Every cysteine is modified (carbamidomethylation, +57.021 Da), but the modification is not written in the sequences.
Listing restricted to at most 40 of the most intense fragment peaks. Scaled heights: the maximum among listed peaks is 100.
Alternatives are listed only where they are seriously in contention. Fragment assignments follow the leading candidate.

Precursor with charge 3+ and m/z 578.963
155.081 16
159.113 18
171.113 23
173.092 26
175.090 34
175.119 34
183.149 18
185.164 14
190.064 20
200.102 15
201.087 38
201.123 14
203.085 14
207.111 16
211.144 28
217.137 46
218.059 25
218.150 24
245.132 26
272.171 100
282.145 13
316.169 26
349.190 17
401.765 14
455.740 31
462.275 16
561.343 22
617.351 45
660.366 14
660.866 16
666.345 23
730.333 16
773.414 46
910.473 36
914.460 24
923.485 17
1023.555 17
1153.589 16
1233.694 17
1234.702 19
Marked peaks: y2 +AK 218.15, y3 +M 349.19, y4 +L 462.28, y5 +V 561.34, y7^2 +LK 401.77, y12^2 660.37, b2 +CG 218.06, y2-NH3 201.12, a2 190.06, y12^2 M+1 660.87
Putative IDs: {"CGPTTTAEDLKVLMAK": "90%"}
Modified residues: only the fixed ones
Calculated mass: 1733.8692 Da
Intensity explained: 18%
Backbone bonds with an ion: 7 of 15
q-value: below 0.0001
Source protein: Phospho-2-dehydro-3-deoxyheptonate aldolase (SPO1942, Q5LS28)
Residues: 299-314
Taxon: Ruegeria pomeroyi

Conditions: Species listed for the study: Alteromonas macleodii and Ruegeria pomeroyi DSS-3. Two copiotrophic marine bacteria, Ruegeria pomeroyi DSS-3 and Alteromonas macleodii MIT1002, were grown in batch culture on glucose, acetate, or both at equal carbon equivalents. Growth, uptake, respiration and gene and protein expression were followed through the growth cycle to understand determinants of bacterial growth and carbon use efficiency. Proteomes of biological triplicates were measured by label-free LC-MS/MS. The sample: strain: DSS-3; material: cells; medium: acetate. Digestion of the proteins employed trypsin. MS instrument: Orbitrap Fusion.